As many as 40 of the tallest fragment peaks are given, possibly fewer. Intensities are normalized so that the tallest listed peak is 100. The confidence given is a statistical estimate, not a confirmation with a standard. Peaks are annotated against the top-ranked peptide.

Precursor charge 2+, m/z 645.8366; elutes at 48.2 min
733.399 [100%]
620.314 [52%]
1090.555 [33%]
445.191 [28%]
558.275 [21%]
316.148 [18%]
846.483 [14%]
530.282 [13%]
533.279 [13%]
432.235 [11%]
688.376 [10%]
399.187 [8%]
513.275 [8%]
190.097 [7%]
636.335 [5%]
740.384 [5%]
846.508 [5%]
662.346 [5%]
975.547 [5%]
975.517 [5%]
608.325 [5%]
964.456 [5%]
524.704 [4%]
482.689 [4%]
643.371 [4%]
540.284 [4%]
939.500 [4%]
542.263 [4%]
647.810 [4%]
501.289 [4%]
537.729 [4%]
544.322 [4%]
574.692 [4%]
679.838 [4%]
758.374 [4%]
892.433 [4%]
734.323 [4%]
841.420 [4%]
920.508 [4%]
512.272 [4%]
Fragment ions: y3 (432.235), y4 (533.279), y5 (620.314), y6 (733.399), y7 (846.483), y8 (975.517), y9 (1090.555), b3 (316.148), b4 (445.191), b5 (558.275), b7-H2O (740.384), b8-H2O (841.420), a5 (530.282)
Shortlist:
1) SLDEILSTAWR, 99%
Modified residues: none
Elemental formula: C57H91N15O19
Calculated monoisotopic mass: 1289.6616 Da
Mass error: -2.3 ppm
Matched intensity: 71%
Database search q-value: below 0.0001
Precursor neutral mass: 1289.659 Da

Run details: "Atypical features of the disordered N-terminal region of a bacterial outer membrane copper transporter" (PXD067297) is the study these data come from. The sample comes from Caulobacter vibrioides NA1000. Digested with trypsin. Measured on timsTOF Pro.